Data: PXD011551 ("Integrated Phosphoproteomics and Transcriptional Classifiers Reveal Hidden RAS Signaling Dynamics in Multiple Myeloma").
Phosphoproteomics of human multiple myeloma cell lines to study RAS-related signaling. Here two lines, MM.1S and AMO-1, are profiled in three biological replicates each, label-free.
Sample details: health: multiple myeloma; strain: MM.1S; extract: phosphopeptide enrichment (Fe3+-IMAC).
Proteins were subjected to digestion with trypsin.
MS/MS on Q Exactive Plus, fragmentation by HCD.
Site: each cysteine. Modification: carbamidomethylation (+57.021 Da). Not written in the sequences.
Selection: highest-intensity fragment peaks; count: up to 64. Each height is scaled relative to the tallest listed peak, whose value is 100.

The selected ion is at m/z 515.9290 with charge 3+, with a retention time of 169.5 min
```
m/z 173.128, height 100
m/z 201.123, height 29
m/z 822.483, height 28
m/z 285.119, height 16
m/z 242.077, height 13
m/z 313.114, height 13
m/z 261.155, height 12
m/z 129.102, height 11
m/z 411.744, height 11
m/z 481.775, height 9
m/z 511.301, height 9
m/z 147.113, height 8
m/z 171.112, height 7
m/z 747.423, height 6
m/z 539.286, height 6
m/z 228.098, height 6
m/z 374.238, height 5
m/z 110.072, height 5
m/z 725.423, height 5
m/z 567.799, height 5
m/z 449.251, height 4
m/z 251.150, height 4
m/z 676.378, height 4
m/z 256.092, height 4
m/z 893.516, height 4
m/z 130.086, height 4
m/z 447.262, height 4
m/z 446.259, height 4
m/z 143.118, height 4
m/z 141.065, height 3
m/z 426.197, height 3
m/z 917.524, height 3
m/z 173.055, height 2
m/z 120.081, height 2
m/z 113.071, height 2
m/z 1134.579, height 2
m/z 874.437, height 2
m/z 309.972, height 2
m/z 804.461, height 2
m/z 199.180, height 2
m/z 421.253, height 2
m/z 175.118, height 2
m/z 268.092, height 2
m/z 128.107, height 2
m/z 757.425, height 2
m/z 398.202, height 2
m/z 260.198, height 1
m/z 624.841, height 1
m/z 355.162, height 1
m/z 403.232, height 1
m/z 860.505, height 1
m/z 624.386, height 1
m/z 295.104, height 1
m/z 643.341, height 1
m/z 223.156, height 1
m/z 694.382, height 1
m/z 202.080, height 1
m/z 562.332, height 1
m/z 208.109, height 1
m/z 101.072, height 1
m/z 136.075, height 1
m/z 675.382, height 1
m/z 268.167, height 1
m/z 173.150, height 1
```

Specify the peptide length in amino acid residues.
Residues: 14.

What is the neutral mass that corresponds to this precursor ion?
Neutral mass: 1544.765 Da; formula: (m/z − 1.00728) × 3.

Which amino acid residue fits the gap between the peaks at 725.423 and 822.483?
The gap amounts to 97.060; the matching residue is proline (P) at residue mass 97.053.

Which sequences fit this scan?
SLLGDS(+79.97)APTLHLNK
Conf.: 99%

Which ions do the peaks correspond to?
y1: 147.113
y2: 261.155
y3: 374.238
y4: 511.301
y5: 624.386
y6: 725.423
y7: 822.483
y7++: 411.744
y8: 893.516
y8++: 447.262
b2: 201.123
y1-H2O: 129.102
y1-NH3: 130.086
y7-H2O: 804.461
y7-NH3++: 403.232
y9-H3PO4++: 481.775
y10-H3PO4++: 539.286
y11-H3PO4: 1134.579
y11-H3PO4++: 567.799
a2: 173.128
int. LG-CO: 143.118
int. LG: 171.112
int. GD: 173.055
int. LH-CO: 223.156
int. LH: 251.150
int. PTLH: 449.251
int. PTLHL: 562.332
int. PTLHLN: 676.378
immonium H: 110.072

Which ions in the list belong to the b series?
b2.